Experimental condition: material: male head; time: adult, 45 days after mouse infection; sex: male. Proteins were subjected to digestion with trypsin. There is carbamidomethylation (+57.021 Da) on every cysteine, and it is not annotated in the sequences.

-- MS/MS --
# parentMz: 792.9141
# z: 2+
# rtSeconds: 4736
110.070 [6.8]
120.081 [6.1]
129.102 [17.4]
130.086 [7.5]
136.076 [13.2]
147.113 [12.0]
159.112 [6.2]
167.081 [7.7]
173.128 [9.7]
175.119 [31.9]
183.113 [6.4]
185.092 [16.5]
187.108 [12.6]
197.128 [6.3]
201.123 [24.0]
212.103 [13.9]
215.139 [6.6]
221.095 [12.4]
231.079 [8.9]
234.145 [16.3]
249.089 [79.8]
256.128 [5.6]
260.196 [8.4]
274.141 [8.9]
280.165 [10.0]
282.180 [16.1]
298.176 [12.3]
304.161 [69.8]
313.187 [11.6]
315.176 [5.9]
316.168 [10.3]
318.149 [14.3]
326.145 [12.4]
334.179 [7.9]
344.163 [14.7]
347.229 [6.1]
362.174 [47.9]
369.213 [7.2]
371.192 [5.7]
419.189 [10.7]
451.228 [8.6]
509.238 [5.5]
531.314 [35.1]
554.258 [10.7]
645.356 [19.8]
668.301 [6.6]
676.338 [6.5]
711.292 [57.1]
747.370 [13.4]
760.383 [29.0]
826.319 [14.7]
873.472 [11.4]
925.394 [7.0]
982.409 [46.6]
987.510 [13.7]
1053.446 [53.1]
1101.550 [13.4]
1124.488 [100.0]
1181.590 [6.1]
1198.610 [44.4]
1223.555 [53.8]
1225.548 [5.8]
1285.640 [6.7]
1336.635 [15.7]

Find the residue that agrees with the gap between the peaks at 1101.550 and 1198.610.
The gap is 97.060, which matches proline (P), residue mass 97.053.

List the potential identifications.
1. LSVSPNNIDNPSLSK (firm)

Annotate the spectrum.
1198.610 = y11 | 531.314 = y5 | 760.383 = y7 | 201.123 = b2 | 645.356 = y6 | 129.102 = y1-H2O | 234.145 = y2 | 282.180 = b3-H2O | 987.510 = y9 | 1101.550 = y10 | 326.145 = int PNN | 298.176 = int PSL | 147.113 = y1 | 873.472 = y8 | 554.258 = int PNNID | 280.165 = int PSL-H2O | 173.128 = a2 | 274.141 = int SVS | 130.086 = y1-NH3 | 369.213 = b4-H2O | 1285.640 = y12 | 668.301 = int PNNIDN | 183.113 = b2-H2O | 347.229 = y3 | 1181.590 = y11-NH3 | 371.192 = int SVSP | 256.128 = int SVS-H2O
Probable second peptide in the scan: M[Oxidation]TLVAAGVDYEDER, 2+, precursor 792.86. Ions: 175.119 = y1 | 249.089 = b2 | 304.161 = y2 | 362.174 = b3 | 419.189 = y3 | 711.292 = y5 | 826.319 = y6 | 925.394 = y7 | 982.409 = y8 | 1053.446 = y9 | 1124.488 = y10 | 1223.555 = y11 | 1336.635 = y12